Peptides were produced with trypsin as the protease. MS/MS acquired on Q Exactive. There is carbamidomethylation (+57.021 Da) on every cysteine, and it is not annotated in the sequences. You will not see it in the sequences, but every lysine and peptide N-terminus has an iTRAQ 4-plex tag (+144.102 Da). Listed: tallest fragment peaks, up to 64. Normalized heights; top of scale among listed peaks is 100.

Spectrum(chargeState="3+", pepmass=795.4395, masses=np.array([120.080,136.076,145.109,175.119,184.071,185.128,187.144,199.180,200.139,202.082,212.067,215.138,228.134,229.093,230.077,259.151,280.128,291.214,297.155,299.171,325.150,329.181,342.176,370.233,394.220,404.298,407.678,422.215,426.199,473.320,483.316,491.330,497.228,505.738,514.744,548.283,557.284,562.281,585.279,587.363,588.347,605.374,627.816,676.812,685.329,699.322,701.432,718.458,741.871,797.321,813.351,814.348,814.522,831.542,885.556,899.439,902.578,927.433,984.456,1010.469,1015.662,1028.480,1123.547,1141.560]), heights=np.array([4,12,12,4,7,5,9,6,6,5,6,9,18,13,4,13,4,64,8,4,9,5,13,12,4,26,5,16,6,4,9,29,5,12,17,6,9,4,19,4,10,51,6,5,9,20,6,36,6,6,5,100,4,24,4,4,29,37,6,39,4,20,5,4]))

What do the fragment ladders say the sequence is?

The precursor is at m/z 795.4395, its charge is 3+, and its neutral mass is 2383.297 Da.

y ladder, starting at 19.018 for water plus a proton, read from the C-terminus:
y1 291.214: +272.196 = K(+144.10)
y2 404.298: +113.084 = L/I
y3 491.330: +87.032 = S
y4 605.374: +114.044 = N
y5 718.458: +113.084 = L/I
y6 831.542: +113.084 = L/I
y7 902.578: +71.036 = A
y8 1015.662: +113.084 = L/I
The whole peptide (MH+) lies 1368.64 above the last y ion, matching a gap, not read here

b series, read from the N-terminus, beginning at a proton (1.007):
b1 259.151: +258.144 = N with the terminal +144.10
b2 422.215: +163.064 = Y
b3 585.279: +163.064 = Y
b4 699.322: +114.043 = N
b5 814.348: +115.026 = D
b6 927.433: +113.085 = L/I
b7 1028.480: +101.047 = T
b8 1141.560: +113.080 = L/I

Between the cleavages of b 1141.560 and y 1015.662, by the precursor mass: 228.09 = maybe M + P, or N + N; order not shown

That gives NYYNDLTL[gap 228.09]LALLNSLK; these steps do not settle the rest. Read L as L or I.

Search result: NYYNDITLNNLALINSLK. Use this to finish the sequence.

228.09 Da is NN, whose residues add up to 228.086.
Calculated mass 2383.299 Da; observed 2383.297 Da.

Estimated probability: 99%
Peak annotations: 291.214 y1 | 404.298 y2 | 491.330 y3 | 605.374 y4 | 718.458 y5 | 831.542 y6 | 902.578 y7 | 1015.662 y8 | 259.151 b1 | 422.215 b2 | 585.279 b3 | 699.322 b4 | 814.348 b5 | 927.433 b6 | 1028.480 b7 | 1141.560 b8 | 473.320 y3-H2O | 587.363 y4-H2O | 588.347 y4-NH3 | 701.432 y5-NH3 | 814.522 y6-NH3 | 885.556 y7-NH3 | 797.321 b5-NH3 | 1010.469 b7-H2O | 1123.547 b8-H2O | 394.220 a2 | 557.284 a3 | 899.439 a6 | 184.071 internal NS-H2O | 185.128 internal LA | 187.144 internal IT-CO | 200.139 internal LN-CO | 202.082 internal NS | 215.138 internal IT | 228.134 internal LN | 229.093 internal NN | 230.077 internal ND | 299.171 internal NLA | 329.181 internal TLN | 342.176 internal LNN | 136.076 Y immonium | 145.109 intact tag